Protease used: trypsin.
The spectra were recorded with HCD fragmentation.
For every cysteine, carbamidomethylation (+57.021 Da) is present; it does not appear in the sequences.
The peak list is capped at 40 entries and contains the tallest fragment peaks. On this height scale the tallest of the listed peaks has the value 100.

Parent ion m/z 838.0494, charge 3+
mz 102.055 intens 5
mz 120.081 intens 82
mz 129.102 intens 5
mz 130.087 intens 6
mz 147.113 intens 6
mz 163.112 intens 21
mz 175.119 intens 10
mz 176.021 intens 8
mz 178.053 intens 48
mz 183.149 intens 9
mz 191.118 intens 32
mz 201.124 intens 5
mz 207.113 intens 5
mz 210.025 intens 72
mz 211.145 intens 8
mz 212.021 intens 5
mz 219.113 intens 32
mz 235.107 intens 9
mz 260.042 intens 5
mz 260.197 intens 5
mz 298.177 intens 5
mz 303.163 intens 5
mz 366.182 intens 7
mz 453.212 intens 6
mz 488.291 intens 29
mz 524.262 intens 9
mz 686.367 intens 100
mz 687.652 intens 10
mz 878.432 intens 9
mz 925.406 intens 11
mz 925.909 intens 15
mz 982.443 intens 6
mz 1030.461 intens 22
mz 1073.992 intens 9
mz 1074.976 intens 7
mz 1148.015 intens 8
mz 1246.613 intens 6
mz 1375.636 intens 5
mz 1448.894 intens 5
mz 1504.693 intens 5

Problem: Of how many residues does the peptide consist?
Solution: Its length is 21 residues.

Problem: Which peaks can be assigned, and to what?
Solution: [(120.081, "immonium F"), (219.113, "b2"), (191.118, "a2"), (488.291, "y4"), (1030.461, "y17^2"), (925.909, "y15^2 isotope"), (925.406, "y15^2"), (1073.992, "y18^2"), (366.182, "b3"), (147.113, "y1"), (453.212, "b4"), (1246.613, "y10"), (130.087, "y1-NH3"), (298.177, "internal SPL"), (1504.693, "y12"), (1375.636, "y11"), (102.055, "immonium E"), (260.197, "y2"), (129.102, "y1-H2O")]

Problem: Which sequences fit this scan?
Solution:
- FAFSPLSEEEEEDEQKEPMLK - 0.99

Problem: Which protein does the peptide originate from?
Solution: Transmembrane protein 87A (TMEM87A, Q8NBN3), residues 469 to 489.